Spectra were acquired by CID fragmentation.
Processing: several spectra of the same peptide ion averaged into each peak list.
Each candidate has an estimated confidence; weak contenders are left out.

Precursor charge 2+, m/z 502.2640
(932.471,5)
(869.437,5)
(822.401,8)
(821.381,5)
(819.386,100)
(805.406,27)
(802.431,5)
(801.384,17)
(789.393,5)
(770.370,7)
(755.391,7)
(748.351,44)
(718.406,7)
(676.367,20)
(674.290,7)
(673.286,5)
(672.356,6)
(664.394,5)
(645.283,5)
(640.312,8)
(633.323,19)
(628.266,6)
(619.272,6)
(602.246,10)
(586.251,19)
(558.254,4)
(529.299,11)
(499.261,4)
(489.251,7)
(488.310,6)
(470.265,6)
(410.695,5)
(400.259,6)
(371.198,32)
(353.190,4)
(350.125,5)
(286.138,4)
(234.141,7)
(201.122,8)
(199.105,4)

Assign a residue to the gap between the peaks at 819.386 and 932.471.
The spacing of 113.085 matches leucine or isoleucine (L/I), whose residue mass is 113.084.

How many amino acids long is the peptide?
The peptide has 9 residues.

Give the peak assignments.
234.141 -> y2; 350.125 -> int. ADY; 353.190 -> y3-H2O; 470.265 -> y4; 748.351 -> y6; 770.370 -> b7; 801.384 -> y7-H2O; 819.386 -> y7; 932.471 -> y8

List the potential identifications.
ALADYVHSK
Match confidence: almost certain, 99%

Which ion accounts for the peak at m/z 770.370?
The identity of the m/z 770.370 peak is b7: the first 7 residues (ALADYVH), charge 1+.

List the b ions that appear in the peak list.
b7.

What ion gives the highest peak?
Identity of m/z 819.386: y7 - the last 7 residues (ADYVHSK), charge 1+.